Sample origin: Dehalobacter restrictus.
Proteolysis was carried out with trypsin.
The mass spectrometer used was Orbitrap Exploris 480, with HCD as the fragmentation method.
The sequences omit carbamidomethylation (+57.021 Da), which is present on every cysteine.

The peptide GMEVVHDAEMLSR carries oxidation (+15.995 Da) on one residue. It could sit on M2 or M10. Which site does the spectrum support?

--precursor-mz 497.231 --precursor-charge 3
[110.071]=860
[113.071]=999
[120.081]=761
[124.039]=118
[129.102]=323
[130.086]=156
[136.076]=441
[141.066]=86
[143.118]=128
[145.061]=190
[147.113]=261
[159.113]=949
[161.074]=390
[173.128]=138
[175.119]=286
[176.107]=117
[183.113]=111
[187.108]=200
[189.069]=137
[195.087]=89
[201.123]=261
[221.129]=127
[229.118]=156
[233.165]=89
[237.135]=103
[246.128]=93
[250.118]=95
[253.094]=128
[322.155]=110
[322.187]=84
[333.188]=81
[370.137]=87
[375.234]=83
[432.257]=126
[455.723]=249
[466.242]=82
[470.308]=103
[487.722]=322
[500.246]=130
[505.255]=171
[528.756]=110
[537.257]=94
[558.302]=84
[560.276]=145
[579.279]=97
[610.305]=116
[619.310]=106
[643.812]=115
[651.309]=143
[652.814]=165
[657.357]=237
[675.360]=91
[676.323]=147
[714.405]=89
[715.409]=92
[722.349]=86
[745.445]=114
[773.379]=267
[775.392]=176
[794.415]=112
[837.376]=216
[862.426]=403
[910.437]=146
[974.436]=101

The modification sits at M10, so the peptide is GMEVVHDAEM(ox)LSR. M10 accounts for y8 2+ at 487.722, y5 at 651.309 and y7 at 837.376, which M2 cannot do.

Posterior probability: 99%
Matched peaks:
y1 175.119
y3 375.234
y5 651.309
y6 722.349
y7 837.376
y8 974.436
y8 2+ 487.722
y9 2+ 537.257
b2 189.069
y7-CH4SO 773.379
y8-CH4SO 910.437
y8-CH4SO 2+ 455.723
y9-CH4SO 2+ 505.255
a2 161.074
H immonium 110.071